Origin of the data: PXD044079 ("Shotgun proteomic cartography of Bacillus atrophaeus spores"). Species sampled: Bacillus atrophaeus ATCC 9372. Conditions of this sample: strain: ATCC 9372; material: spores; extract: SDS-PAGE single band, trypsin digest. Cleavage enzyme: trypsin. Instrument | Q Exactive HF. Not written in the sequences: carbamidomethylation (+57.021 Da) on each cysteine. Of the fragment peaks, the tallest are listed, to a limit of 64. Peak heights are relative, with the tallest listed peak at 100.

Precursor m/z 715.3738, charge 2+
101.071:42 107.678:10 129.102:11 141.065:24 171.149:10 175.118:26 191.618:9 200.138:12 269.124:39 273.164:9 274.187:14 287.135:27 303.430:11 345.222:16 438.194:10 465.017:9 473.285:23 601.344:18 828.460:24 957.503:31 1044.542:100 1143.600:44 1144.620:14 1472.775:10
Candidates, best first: {"GTQVSENLQQAVR": 0.99}
Elemental formula: C58H100N20O22; Calculated mass: 1428.7321 Da; Share of listed intensity explained: 79%; Backbone bonds with an ion: 9 of 12; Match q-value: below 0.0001; Protein match: Spore peptidoglycan hydrolase (BATR1942_18690, A0ABN3ZFU9); Residues: 108-120; Organism: Bacillus atrophaeus; Observed mass: 1428.733 Da; Order taken from the database: G1-Q3, N7-L8
Fragment assignments:
101.071 42 Q immonium
107.678 10 n/a
129.102 11 n/a
141.065 24 b2-H2O
171.149 10 n/a
175.118 26 y1
191.618 9 n/a
200.138 12 n/a
269.124 39 b3-H2O
273.164 9 n/a
274.187 14 y2
287.135 27 b3
303.430 11 n/a
345.222 16 y3
438.194 10 n/a
465.017 9 n/a
473.285 23 y4
601.344 18 y5
828.460 24 y7
957.503 31 y8
1044.542 100 y9
1143.600 44 y10
1144.620 14 n/a
1472.775 10 n/a